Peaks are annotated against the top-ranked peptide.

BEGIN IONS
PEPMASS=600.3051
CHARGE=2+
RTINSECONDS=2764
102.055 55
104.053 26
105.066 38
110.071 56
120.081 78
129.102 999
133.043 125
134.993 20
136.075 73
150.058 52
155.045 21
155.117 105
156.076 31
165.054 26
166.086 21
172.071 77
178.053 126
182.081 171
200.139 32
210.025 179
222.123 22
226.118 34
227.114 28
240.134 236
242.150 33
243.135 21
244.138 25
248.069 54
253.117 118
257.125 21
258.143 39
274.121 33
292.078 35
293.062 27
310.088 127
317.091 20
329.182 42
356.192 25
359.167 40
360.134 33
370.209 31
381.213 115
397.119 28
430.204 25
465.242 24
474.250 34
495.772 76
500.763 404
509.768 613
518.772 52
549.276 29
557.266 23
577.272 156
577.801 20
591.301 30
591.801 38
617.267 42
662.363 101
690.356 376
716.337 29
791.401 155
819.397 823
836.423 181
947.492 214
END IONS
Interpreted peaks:
182.081 → y(1)
253.117 → y(2)
381.213 → y(3)
244.138 → b(2)
359.167 → b(3)
430.204 → b(4)
577.272 → b(5)
690.356 → b(6)
819.397 → b(7)
947.492 → b(8)
474.250 → b(8)++
509.768 → b(9)++
227.114 → b(2)-NH3
465.242 → b(8)-H2O++
500.763 → b(9)-H2O++
549.276 → a(5)
662.363 → a(6)
791.401 → a(7)
591.301 → prec-H2O++
200.139 → internal KA
240.134 → internal EK-H2O
243.135 → internal LE
258.143 → internal EK
329.182 → internal EKA
102.055 → imm E
120.081 → imm F
136.075 → imm Y
591.801 → prec-H2O++ 13C
Proposed peptides:
1. SRDAFLEKAY (prob. 0.99)
PTMs: none
Precursor mass error: -2.2 ppm
Share of listed intensity explained: 59%
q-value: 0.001
Stretches of unproven order: S1-R2

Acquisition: The material is from Homo sapiens. Recorded for this sample: material: prefrontal cortex, sarkosyl-insoluble filament extract; clinical group: FTLD-TDP type C; extract: sarkosyl-insoluble, chymotrypsin digest; fraction: 2. The proteins underwent chymotrypsin digestion. Instrument: Q Exactive Plus (fragmentation by HCD).